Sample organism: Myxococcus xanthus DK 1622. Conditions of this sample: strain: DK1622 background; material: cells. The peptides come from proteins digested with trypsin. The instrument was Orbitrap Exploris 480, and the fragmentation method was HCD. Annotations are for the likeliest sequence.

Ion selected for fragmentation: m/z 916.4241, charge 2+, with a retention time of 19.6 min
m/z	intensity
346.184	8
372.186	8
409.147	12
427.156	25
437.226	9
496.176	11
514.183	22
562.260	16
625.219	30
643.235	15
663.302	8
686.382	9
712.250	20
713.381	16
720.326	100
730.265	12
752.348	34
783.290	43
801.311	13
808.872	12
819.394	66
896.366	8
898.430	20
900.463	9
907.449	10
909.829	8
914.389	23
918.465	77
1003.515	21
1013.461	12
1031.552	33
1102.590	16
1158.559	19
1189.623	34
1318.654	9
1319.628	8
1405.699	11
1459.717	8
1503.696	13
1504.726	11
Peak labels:
m/z 346.184: y3
m/z 409.147: b5-H2O
m/z 427.156: b5
m/z 496.176: b6-H2O
m/z 514.183: b6
m/z 562.260: y5
m/z 625.219: b7-H2O
m/z 643.235: b7
m/z 663.302: y6
m/z 712.250: b8-H2O
m/z 720.326: y7
m/z 730.265: b8
m/z 783.290: b9-H2O
m/z 801.311: b9
m/z 819.394: y8
m/z 896.366: b10-H2O
m/z 900.463: y9-H2O
m/z 914.389: b10
m/z 918.465: y9
m/z 1013.461: b11
m/z 1031.552: y10
m/z 1102.590: y11
m/z 1189.623: y12
m/z 1318.654: y13
m/z 1405.699: y14
Top hit: [-17.0265]-QGGSNSESAIVVGTSEGNR (prob. 0.99)
Formula: C72H118N24O32 | Calculated monoisotopic mass: 1830.8344 Da | Mass error: -0.4 ppm | Share of listed intensity explained: 75% | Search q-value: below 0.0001 | Taxon: Myxococcus xanthus | Observed mass: 1830.834 Da